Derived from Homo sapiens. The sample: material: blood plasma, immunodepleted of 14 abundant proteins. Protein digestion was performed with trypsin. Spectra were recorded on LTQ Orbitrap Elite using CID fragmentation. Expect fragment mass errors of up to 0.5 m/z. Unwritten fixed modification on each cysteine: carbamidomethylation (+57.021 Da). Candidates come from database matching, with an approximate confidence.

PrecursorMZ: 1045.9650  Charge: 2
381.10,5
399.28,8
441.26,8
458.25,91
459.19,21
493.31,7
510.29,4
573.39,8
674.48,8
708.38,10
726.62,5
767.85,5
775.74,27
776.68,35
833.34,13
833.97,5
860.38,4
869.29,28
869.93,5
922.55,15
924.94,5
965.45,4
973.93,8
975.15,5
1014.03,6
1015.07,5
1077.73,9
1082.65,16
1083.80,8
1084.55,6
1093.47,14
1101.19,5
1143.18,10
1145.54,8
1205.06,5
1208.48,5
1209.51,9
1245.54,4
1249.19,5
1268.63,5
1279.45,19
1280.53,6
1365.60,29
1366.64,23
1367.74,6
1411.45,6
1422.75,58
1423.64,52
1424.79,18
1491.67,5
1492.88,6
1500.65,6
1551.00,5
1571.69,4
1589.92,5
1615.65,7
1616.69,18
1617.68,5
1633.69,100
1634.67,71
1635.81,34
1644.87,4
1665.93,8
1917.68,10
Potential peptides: {"(+27.99)-NPDADKGPWCFTTDPSVR": 0.85}
Mods: formylation on the N-terminus
Calculated monoisotopic mass: 2089.9164 Da
Precursor mass error: -0.4 ppm
Bonds covered: 11 of 17
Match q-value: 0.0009
Neutral mass: 2089.915 Da
Order not fixed by the main ion series: N1-D3, F11-T12, P15-R18
Assigned peaks: 458.25 y4 | 573.39 y5 | 674.48 y6 | 922.55 y8 | 1082.65 y9 | 1268.63 y10 | 1365.60 y11 | 1422.75 y12 | 1551.00 y13 | 1665.93 y14 | 833.34 y14 2+ | 869.29 y15 2+ | 726.62 b7 | 1633.69 b14 | 441.26 y4-NH3 | 708.38 b7-H2O | 1500.65 b13-H2O | 1615.65 b14-H2O | 1616.69 b14-NH3 | 775.74 y7 or y13 2+ | 459.19 y4 isotope | 1083.80 y9 isotope | 1366.64 y11 isotope | 1423.64 y12 isotope | 1617.68 b14-NH3 isotope | 1634.67 b14 isotope